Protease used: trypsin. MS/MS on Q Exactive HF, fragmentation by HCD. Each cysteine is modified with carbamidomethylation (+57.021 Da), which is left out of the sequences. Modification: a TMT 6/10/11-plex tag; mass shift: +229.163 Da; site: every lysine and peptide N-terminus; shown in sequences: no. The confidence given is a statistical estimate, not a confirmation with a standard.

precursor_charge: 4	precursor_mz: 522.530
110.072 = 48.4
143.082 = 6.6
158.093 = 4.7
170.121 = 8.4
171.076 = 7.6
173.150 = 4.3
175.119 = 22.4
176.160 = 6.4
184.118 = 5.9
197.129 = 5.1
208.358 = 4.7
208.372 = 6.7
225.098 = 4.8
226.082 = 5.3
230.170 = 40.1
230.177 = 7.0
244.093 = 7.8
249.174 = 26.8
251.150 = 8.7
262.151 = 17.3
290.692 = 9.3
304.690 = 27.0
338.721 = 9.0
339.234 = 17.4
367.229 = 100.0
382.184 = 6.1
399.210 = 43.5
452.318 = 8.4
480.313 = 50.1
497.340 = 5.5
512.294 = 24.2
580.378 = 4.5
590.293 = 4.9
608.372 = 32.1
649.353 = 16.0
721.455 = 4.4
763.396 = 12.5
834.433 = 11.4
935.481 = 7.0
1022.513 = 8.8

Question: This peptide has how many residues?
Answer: 16 residues long.

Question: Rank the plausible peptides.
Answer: HLQLNETSTANHIHSR
Certainty: 99%
Alternatives: n/a

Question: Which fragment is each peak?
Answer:
  110.07 immonium H
  158.09 y1-NH3+
  175.12 y1+
  184.12 b1++
  225.10 int HS
  226.08 int NE-H2O
  230.17 tag ion
  244.09 int NE
  251.15 int HI
  262.15 y2+
  304.69 b3++
  339.23 a1+
  367.23 b1+
  382.18 y3-NH3+
  399.21 y3+
  452.32 a2+
  480.31 b2+
  512.29 y4+
  580.38 a3+
  608.37 b3+
  649.35 y5+
  721.46 b4+
  763.40 y6+
  834.43 y7+
  935.48 y8+
  1022.51 y9+

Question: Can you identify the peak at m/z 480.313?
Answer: The peak at m/z 480.313 is the ion b2+, which here means the first 2 residues (HL), charge 1+.

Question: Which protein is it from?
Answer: Transmembrane protein 41A (TMEM41A, Q96HV5), residues 246 to 261.

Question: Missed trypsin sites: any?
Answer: None.